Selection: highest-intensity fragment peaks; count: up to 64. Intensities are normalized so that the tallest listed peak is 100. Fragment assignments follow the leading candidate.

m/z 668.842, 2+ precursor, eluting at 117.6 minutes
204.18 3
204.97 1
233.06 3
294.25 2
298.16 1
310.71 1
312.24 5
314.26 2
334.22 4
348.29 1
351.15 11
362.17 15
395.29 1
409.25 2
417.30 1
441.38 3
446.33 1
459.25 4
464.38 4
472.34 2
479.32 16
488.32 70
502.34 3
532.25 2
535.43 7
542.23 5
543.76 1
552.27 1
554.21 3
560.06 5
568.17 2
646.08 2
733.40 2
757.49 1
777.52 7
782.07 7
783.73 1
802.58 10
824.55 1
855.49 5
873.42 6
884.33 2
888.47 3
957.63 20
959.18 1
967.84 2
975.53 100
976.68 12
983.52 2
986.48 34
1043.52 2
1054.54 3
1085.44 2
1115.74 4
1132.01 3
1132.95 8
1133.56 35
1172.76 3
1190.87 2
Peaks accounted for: y2 +GK at 204.18; y3 +F at 351.15; y4 +L at 464.38; y5 +A at 535.43; y7 +LE at 777.52; y9 +PT at 975.53; y9^2 at 488.32; b2 +(+27.99)-GF at 233.06; b3 +E at 362.17; b4 +P at 459.25; b7 +TLE at 802.58; b8 +A at 873.42; b9 +L at 986.48; b10 +F at 1133.56; y9-H2O at 957.63; y9-H2O^2 at 479.32; b5-H2O at 542.23; b8-H2O at 855.49; y9 13C at 976.68
Assignment: (+27.99)-GFEPTLEALFGK - 90%
Calculated monoisotopic mass: 1335.6711 Da
Matched intensity: 79%
Backbone bonds with an ion: 8 of 11
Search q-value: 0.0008
Source protein: Apolipoprotein B-100 (APOB, P04114)
Location: 696-707
Precursor neutral mass: 1335.669 Da

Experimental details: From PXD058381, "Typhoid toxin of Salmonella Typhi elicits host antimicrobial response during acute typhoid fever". This one is from Homo sapiens. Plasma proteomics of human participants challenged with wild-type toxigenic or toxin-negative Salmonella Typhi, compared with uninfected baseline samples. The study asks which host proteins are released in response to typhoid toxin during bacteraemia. Conditions of this sample: material: blood plasma, immunodepleted of 14 abundant proteins. The proteins were cleaved with trypsin. The measurements used LTQ Orbitrap Elite as the mass spectrometer and CID for fragmentation. The fragment scans are low resolution (about ±0.5 m/z).